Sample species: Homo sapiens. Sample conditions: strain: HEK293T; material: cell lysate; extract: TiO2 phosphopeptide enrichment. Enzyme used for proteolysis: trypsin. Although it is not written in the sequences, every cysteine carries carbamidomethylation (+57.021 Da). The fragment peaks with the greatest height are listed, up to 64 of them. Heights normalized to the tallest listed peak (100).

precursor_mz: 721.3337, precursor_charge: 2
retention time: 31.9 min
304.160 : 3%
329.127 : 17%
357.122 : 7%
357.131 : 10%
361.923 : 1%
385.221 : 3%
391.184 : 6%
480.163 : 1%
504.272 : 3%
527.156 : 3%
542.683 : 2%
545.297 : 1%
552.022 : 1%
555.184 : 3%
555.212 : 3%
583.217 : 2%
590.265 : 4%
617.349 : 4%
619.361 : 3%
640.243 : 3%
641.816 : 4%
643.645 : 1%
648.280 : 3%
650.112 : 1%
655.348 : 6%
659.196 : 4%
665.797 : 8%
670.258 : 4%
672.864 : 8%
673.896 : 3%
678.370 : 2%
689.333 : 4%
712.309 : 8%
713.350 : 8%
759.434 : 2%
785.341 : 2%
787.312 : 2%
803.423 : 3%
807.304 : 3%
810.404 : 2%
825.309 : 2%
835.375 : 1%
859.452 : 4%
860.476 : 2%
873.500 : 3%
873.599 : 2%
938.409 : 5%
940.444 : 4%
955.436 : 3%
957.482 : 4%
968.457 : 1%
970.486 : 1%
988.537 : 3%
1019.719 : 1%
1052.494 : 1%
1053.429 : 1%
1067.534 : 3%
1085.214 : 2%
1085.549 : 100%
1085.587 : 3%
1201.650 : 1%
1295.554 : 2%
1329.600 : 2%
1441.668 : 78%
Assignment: LY[+79.9663]PEGGQLLDEK
Match probability: 99%
Elemental formula: C61H97N14O24P; Share of listed intensity explained: 63%; Backbone bonds with an ion: 7 of 11; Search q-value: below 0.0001; Neutral mass: 1440.653 Da; Residues the ladder does not order: L1-Y2, P3-E4, G6-Q7, D10-E11
Marked peaks:
329.127 a(2)
357.122 b(2)
391.184 y(3)
504.272 y(4)
527.156 int(Y[+79.9663]PEG)
583.217 b(4)
617.349 y(5)
640.243 b(5)
807.304 b(7)-H2O
825.309 b(7)
859.452 y(8)
938.409 b(8)
970.486 y(9)-H2O
1067.534 y(10)-H2O
1085.549 y(10)
1295.554 b(11)
1441.668 parent